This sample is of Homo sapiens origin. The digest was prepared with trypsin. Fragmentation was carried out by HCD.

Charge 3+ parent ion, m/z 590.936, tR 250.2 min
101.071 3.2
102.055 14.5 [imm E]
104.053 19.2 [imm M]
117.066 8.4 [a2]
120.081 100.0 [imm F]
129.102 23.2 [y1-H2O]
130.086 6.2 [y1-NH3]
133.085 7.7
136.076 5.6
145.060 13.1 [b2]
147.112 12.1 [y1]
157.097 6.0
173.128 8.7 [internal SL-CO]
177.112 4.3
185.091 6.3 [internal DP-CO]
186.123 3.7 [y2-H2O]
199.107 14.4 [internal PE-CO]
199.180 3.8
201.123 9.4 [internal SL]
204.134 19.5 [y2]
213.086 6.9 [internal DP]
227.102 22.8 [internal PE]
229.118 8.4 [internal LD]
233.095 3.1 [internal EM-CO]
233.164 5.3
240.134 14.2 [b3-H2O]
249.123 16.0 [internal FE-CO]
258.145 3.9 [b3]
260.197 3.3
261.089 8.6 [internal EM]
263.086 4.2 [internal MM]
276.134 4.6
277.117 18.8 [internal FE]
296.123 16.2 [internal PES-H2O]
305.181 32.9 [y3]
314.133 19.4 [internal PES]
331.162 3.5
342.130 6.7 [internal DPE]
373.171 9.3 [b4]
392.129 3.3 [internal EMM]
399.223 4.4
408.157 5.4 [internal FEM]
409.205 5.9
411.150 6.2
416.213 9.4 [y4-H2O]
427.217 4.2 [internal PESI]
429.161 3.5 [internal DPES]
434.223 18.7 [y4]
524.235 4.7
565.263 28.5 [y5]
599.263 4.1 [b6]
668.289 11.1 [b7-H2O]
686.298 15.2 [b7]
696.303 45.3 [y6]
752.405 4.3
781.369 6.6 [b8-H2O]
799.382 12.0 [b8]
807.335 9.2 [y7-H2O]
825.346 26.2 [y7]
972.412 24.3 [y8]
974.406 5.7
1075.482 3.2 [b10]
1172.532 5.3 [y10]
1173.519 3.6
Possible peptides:
#1 GSLDPESIFEMMETGK (confidence 0.99)
PTMs: none | Chemical formula: C75H119N17O28S2 | Theoretical neutral mass: 1769.7852 Da | Matched intensity: 89% | Backbone bonds with an ion: 13 of 15 | Neutral mass: 1769.786 Da